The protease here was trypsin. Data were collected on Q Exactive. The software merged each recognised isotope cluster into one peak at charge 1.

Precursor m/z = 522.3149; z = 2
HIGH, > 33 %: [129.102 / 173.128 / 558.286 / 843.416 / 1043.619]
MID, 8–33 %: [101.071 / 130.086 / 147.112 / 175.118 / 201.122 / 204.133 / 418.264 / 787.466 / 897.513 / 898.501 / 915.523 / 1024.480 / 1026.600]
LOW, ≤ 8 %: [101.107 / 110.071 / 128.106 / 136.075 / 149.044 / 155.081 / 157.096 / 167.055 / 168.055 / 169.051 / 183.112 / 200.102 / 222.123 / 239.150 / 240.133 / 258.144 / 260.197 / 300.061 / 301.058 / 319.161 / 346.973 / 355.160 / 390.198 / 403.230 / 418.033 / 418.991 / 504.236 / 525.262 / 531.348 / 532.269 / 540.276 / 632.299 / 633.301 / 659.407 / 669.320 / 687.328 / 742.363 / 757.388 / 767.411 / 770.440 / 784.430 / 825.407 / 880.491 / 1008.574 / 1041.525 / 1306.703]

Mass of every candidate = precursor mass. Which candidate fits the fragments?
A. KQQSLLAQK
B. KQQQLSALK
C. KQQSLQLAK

B - KQQQLSALK. b and y ions matched: 5 for A, 9 for B and 5 for C.

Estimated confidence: firm, 99%
Marked peaks: 1043.62 precursor; 129.10 y1-H2O; 201.12 y4-NH3^2; 147.11 y1; 915.52 y8; 130.09 y1-NH3; 898.50 y8-NH3; 897.51 b8; 787.47 y7; 101.07 imm Q; 418.26 y4; 784.43 b7; 240.13 b2-NH3; 770.44 y7-NH3; 659.41 y6; 239.15 b2-H2O; 531.35 y5; 880.49 b8-NH3; 101.11 a1; 260.20 y2